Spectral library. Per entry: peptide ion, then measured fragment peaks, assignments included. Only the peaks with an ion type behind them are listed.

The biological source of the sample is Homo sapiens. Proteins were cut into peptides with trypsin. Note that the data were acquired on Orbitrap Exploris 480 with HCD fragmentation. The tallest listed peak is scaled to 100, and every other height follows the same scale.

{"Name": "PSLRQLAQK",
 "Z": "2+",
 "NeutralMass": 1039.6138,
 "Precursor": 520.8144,
 "mz": [129.102,130.086,147.113,157.097,185.092,200.103,257.161,258.145,275.172,291.672,346.209,348.214,383.732,447.761,454.277,472.288,511.809,512.301,582.335,667.425,695.421,738.462,766.457,856.537,866.522,894.516,926.544,943.569],
 "intensity": [73,38,50,14,11,6,19,36,11,9,12,18,15,11,11,9,7,37,16,20,33,36,100,10,22,55,18,30],
 "label": ["y1-H2O","y1-NH3","y1","a2","b2","int AQ","y2-H2O","y2-NH3","y2","b5++","y3","b6++","b7++","b8++","b4","y8++","p-H2O++","p-NH3++","b5","a6","b6","a7","b7","y7","a8","b8","y8-NH3","y8"]}
Estimated confidence: 99%